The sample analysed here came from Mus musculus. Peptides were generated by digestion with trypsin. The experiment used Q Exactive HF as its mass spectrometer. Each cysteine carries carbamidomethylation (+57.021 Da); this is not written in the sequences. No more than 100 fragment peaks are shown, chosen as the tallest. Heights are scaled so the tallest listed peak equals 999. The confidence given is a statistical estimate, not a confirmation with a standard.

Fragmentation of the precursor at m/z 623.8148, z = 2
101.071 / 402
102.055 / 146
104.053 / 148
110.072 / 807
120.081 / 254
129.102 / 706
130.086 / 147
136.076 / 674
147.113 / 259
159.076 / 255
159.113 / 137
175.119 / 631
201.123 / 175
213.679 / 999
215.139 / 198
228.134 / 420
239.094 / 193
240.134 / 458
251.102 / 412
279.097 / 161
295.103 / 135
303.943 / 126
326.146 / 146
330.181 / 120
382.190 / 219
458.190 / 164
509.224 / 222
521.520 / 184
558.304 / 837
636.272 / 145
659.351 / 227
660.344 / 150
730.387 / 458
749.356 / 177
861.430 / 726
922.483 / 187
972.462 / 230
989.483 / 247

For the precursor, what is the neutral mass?
M = (m/z − 1.00728) × 2 = 1245.615 Da.

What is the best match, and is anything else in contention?
#1 ASVQMATPGAWK 99%

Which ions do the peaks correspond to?
147.113 = y1 | 558.304 = y5 | 659.351 = y6 | 330.181 = y6^2 | 730.387 = y7 | 861.430 = y8 | 989.483 = y9 | 159.076 = b2 | 129.102 = y1-18 | 130.086 = y1-17 | 972.462 = y9-17 | 240.134 = b3-18 | 101.071 = imm. Q | 104.053 = imm. M

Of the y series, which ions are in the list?
y1, y5, y6, y7, y8 and y9.